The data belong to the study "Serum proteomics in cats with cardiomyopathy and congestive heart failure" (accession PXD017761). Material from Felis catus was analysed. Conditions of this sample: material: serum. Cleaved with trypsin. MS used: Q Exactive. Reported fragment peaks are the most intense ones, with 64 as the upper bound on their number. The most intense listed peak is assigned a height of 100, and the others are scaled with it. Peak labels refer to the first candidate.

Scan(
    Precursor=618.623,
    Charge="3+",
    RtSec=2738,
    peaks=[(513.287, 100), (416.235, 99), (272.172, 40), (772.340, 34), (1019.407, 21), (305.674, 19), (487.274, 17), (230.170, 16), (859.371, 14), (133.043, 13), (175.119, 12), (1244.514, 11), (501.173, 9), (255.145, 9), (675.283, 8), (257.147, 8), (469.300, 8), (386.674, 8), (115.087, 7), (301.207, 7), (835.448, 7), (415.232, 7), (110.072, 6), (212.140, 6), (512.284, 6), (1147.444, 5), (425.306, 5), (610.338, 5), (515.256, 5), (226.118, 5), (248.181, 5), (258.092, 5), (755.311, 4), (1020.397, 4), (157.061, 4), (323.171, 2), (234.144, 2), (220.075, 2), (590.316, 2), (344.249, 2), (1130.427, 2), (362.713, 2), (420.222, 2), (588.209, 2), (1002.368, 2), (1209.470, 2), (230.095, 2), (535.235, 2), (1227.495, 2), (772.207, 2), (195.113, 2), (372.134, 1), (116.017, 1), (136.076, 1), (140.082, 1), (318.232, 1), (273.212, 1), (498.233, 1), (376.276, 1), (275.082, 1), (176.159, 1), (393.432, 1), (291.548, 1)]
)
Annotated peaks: y1 = 175.12; y2 = 272.17; y4 = 515.26; y5 = 675.28; y6 = 772.34; y6(2+) = 386.67; y7 = 859.37; y8 = 1019.41; y10 = 1244.51; b1 = 301.21; b2 = 416.24; b3 = 513.29; b4 = 610.34; b6 = 835.45; y2-NH3 = 255.15; y4-NH3 = 498.23; y6-NH3 = 755.31; y8-NH3 = 1002.37; y9-NH3 = 1130.43; y10-NH3 = 1227.50; a1 = 273.21; internal-PP = 195.11; internal-PQ = 226.12; internal-PC(cam)-CO = 230.10; internal-PC(cam) = 258.09; internal-C(cam)N = 275.08; internal-PPQ = 323.17; internal-PC(cam)N = 372.13; internal-PPPQ = 420.22; internal-PC(cam)NE = 501.17; imm. C(cam) = 133.04; tag ion = 230.17
Interpretation: (tmt)-ADPPPQC(cam)SPC(cam)NEPR, very high
Elemental formula: C73[13C]4H121N22[15N]O26S2
Order taken from the database: P5-Q6, N11-E12